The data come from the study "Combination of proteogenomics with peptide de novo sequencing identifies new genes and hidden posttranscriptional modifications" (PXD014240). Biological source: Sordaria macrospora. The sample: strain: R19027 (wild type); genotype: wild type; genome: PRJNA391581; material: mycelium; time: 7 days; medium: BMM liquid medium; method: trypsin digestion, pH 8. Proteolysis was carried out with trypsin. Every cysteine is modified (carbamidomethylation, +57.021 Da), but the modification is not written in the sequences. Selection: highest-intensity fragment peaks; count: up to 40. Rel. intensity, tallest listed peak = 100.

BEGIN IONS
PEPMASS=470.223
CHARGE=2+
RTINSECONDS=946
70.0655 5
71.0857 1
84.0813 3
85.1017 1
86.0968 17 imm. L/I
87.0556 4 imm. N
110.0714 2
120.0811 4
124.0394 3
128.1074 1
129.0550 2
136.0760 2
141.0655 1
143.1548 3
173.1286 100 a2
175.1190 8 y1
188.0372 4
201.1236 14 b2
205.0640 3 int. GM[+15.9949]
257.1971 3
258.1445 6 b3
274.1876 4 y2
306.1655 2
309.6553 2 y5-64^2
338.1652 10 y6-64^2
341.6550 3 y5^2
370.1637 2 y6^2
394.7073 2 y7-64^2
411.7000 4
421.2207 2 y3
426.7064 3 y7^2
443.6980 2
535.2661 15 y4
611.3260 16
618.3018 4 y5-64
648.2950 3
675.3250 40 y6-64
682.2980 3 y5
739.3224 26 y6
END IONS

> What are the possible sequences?
* SLGM[+15.9949]NM[+15.9949]VR - 99%